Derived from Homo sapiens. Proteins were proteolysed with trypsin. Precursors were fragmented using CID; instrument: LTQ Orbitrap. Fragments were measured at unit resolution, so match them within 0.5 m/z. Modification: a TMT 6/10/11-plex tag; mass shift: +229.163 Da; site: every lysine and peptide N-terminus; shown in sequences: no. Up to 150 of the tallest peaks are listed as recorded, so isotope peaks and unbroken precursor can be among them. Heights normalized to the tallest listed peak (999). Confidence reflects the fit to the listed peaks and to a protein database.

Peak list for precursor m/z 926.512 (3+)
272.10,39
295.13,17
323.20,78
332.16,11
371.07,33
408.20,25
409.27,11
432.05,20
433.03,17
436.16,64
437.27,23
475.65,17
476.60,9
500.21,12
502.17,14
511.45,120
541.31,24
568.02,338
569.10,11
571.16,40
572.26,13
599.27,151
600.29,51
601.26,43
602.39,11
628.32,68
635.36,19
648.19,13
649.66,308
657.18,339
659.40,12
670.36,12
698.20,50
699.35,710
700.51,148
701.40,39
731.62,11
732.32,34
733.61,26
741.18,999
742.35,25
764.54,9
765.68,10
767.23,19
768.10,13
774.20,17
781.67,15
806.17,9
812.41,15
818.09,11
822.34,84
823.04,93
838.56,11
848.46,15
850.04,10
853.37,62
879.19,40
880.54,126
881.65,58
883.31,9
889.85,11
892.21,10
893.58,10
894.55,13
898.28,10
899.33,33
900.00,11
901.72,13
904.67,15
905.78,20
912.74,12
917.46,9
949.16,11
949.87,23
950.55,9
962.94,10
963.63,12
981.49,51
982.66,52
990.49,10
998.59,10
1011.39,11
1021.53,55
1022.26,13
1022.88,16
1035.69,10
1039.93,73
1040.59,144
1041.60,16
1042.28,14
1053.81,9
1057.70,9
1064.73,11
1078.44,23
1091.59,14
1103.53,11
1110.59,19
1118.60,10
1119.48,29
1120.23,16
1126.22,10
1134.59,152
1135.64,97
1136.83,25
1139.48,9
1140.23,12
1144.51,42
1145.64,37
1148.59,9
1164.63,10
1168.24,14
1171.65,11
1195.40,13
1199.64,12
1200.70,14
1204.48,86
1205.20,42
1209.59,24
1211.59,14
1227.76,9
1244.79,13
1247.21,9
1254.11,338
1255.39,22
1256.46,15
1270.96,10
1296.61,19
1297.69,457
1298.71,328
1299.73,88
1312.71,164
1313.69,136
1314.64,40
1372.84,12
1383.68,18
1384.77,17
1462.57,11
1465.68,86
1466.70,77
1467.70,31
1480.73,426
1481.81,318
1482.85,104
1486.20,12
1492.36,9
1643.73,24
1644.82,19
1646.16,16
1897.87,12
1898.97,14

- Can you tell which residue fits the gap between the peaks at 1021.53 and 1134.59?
  Delta = 113.06; match: leucine or isoleucine (L/I) (residue mass 113.08).

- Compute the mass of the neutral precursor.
  (m/z − 1.00728) × 3 = 2776.514 Da.

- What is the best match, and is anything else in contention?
  AMPVAPGPALYPAPAYTPELGLVPR
Posterior probability: 99%

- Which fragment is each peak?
  y2 272.10, y3 371.07, b2 432.05, b9++ 511.45, y5 541.31, b10++ 568.02, b4 628.32, y12++ 657.18, b5 699.35, b5 13C 700.51, b13++ 733.61, y14++ 741.18, y15++ 822.34, b7 853.37, y16++ 879.19, y8 880.54, y8 13C 881.65, y9 981.49, y19-H2O++ 982.66, b9 1021.53, y20++ 1039.93, b10 1134.59, b10 13C 1135.64, y10 1144.51, y10 13C 1145.64, b22++ 1204.48, b23++ 1254.11, b11 1297.69, b11 13C 1298.71, y12 1312.71, y12 13C 1313.69, b13 1465.68, b13 13C 1466.70, y14 1480.73, y14 13C 1481.81, y15 1643.73, y15 13C 1644.82

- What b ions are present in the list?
  b2, b4, b5, b7, b9, b10, b11, b13, b22 and b23.

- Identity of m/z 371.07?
  The peak at m/z 371.07 is y3: the last 3 residues (VPR), charge 1+.

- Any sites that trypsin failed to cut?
  The peptide contains none.

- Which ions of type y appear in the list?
  y2, y3, y5, y8, y9, y10, y12, y14, y15, y16 and y20.